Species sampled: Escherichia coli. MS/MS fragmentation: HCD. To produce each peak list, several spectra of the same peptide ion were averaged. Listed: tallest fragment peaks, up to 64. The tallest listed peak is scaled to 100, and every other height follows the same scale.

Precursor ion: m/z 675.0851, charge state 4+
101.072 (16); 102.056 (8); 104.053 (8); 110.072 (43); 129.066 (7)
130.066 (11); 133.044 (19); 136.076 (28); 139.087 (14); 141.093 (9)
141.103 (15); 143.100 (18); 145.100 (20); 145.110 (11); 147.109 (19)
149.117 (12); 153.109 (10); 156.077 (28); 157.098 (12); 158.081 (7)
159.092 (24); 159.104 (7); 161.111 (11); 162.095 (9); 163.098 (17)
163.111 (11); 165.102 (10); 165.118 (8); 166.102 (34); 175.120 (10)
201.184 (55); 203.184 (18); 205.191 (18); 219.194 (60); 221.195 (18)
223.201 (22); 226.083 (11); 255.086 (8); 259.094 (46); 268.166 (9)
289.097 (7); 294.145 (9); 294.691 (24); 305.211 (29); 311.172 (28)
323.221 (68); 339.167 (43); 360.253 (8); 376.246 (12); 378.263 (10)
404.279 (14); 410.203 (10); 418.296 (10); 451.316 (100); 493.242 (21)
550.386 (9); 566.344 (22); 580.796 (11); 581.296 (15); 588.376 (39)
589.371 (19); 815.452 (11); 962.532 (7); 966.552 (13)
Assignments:
y1 +K[+304.2054]	451.316
y2 +H	588.376
y2++	294.691
y7++	580.796
b5	815.452
b6 +F	962.532
immonium Q	101.072
immonium E	102.056
immonium H	110.072
immonium C(cam)	133.044
immonium W	159.092
intact tag	305.211
y2 13C	589.371
Ranking:
1. [+304.2054]-Q[-17.0265]NLATFC[+57.0215]QTWDDENVHK[+304.2054] (90%)
Formula: C104[13C]14H177N31[15N]2O37S
Theoretical neutral mass: 2696.3114 Da
Share of listed intensity explained: 28%
Residues whose order the peaks leave open: Q1-T5, C7-W10, D11-V15